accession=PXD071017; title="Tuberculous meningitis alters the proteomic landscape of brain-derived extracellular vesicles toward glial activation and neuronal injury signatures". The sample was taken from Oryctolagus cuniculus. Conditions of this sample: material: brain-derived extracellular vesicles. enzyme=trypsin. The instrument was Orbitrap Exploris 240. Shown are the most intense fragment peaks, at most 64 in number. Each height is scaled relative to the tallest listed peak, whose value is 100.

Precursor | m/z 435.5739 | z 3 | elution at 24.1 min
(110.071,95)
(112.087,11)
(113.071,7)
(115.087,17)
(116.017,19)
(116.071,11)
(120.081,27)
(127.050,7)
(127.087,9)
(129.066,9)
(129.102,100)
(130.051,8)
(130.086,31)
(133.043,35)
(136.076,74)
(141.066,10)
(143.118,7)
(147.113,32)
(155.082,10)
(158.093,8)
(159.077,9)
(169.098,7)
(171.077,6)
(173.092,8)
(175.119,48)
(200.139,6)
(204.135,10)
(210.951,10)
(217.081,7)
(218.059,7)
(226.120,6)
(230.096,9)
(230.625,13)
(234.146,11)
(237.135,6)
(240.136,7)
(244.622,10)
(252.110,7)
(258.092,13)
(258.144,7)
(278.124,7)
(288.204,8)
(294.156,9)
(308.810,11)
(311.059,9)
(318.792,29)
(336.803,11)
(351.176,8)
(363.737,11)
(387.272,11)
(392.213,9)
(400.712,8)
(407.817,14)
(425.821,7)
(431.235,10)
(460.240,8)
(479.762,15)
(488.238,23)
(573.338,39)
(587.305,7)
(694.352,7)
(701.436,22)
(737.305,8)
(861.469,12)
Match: HNVHVVNISTGK (confidence 99%)
Elemental formula: C56H93N19O17
Precursor mass error: +0.1 ppm
Backbone bonds with an ion: 8 of 11
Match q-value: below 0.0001
Source protein: WD repeat domain 13 (WDR13, G1T7G9)
Position in protein: 283-294
Species: Oryctolagus cuniculus
Neutral mass: 1303.700 Da
Residues the ladder does not order: H1-N2, V6-N7, S9-T10
Ions assigned:
m/z 110.071: immonium H
m/z 129.102: y(1)-18
m/z 130.086: y(1)-17
m/z 147.113: y(1)
m/z 204.135: y(2)
m/z 244.622: b(4)^2
m/z 252.110: b(2)
m/z 294.156: b(5)^2
m/z 351.176: b(3)
m/z 392.213: y(4)
m/z 400.712: b(7)^2
m/z 460.240: a(4)
m/z 488.238: b(4)
m/z 587.305: b(5)